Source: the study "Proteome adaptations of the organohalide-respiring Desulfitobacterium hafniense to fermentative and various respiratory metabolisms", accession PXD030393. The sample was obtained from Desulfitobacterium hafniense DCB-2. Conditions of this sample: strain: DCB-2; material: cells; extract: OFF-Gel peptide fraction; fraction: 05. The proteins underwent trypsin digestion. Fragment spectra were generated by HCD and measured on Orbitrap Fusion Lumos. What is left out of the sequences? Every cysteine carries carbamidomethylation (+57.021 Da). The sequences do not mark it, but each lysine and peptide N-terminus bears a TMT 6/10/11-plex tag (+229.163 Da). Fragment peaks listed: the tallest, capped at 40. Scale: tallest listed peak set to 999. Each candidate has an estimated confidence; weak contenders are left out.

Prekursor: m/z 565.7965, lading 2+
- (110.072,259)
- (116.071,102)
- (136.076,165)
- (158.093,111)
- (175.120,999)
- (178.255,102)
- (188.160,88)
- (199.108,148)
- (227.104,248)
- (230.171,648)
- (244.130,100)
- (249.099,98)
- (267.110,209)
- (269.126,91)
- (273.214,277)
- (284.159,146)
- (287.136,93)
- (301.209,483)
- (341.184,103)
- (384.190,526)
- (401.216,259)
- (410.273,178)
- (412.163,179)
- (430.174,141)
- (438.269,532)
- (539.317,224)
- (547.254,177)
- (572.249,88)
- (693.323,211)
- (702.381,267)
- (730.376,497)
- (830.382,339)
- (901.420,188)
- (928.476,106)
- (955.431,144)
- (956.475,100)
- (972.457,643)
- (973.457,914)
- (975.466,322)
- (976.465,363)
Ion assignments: 175.120 is y1, 401.216 is y3, 693.323 is y5, 830.382 is y6, 301.209 is b1, 438.269 is b2, 730.376 is b4, 956.475 is b6, 158.093 is y1-17, 287.136 is y2-17, 384.190 is y3-17, 547.254 is y4-17, 273.214 is a1, 410.273 is a2, 539.317 is a3, 702.381 is a4, 928.476 is a6, 199.108 is internal PE-28, 227.104 is internal PE, 249.099 is internal HE-18, 267.110 is internal HE, 412.163 is internal HEY-18, 430.174 is internal HEY, 110.072 is Imm-H, 136.076 is Imm-Y, 230.171 is tag ion
Best candidate: AHEYPER (95%)
PTMs: only the fixed ones
Formula: C47[13C]4H76N13[15N]O15
Share of listed intensity explained: 69%
Backbone bonds with an ion: 4 of 6
Measured neutral mass: 1129.578 Da
Stretches of unproven order: E3-Y4, P5-E6